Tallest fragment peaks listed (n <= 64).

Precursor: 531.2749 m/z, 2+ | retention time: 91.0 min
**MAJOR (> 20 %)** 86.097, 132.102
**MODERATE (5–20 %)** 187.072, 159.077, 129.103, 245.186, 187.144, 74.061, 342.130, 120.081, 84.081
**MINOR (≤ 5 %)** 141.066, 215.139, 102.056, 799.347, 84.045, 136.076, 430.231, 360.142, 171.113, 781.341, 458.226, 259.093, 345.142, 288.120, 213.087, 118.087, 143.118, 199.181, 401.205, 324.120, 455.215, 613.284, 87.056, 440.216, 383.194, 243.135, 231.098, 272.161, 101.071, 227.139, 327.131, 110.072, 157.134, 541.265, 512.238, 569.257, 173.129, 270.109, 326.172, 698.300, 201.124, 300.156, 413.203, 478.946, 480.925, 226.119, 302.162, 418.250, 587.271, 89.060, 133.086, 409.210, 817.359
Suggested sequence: GETGIEETIL, 99%
PTMs: none | Elemental formula: C45H76N10O19 | Calculated mass: 1060.5288 Da | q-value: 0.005 | Protein's organism: Homo sapiens | Precursor neutral mass: 1060.535 Da | Order not fixed by the main ion series: G1-E2, E7-T8
Peak identities:
- 86.097: Imm-L/I
- 132.102: y1
- 187.072: b2
- 159.077: a2
- 245.186: y2
- 187.144: internal-TI-CO
- 74.061: Imm-T
- 342.130: internal-EET-H2O
- 215.139: internal-TI
- 102.056: Imm-E
- 799.347: b8-H2O
- 84.045: Imm-E-H2O
- 430.231: a5
- 360.142: internal-EET
- 171.113: internal-GI
- 458.226: b5
- 259.093: internal-EE
- 345.142: b4
- 288.120: b3
- 213.087: internal-ET-H2O
- 143.118: internal-GI-CO
- 401.205: internal-ETGI
- 440.216: b5-H2O
- 243.135: internal-IE
- 231.098: internal-ET
- 272.161: internal-TGI
- 327.131: b4-H2O
- 569.257: b6-H2O
- 270.109: b3-H2O
- 698.300: b7-H2O
- 300.156: internal-GIE
- 587.271: b6
- 817.359: b8

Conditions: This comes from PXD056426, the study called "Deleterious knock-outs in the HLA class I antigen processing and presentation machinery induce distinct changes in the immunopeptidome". Sample species: Homo sapiens. Sample conditions: strain: HAP1; material: cultured cells; extract: HLA class I immunopeptides (W6/32 immunoprecipitation). No protease step here; the peptides were measured undigested. Instrument: Q Exactive HF; fragmentation: HCD.